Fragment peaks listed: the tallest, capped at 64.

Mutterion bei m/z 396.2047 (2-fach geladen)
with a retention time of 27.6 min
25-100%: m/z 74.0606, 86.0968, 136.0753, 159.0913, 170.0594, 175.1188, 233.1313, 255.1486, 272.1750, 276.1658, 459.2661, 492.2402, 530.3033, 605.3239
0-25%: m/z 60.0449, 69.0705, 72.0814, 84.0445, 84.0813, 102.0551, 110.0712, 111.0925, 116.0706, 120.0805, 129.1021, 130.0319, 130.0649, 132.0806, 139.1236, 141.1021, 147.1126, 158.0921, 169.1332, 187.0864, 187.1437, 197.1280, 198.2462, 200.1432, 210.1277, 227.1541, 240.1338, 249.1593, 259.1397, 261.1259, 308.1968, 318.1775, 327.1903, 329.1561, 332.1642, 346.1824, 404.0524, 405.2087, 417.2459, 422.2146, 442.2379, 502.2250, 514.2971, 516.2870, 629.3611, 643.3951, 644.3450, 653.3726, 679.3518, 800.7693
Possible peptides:
#1 Q(-17.03)KFSGGGK, probability 0.40
#2 FVGTDPR, probability 0.20
The fragments do not clearly separate these candidates.
Precursor neutral mass: 790.395 Da
Peak labels (top candidate): 60.0449 imm S, 84.0445 a1, 84.0813 imm K-NH3, 120.0805 imm F, 129.1021 y1-H2O, 147.1126 y1, 240.1338 b2, 318.1775 y4, 405.2087 y5

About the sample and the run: The origin of the sample is Schistosoma mansoni. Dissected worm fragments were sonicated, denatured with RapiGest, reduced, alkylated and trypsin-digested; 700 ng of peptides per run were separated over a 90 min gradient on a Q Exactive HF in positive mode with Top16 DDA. Recorded for this sample: material: esophageal fragment of adult worm; time: adult, 45 days after mouse infection. The enzyme used for digestion was trypsin. Instrument of acquisition: Q Exactive HF.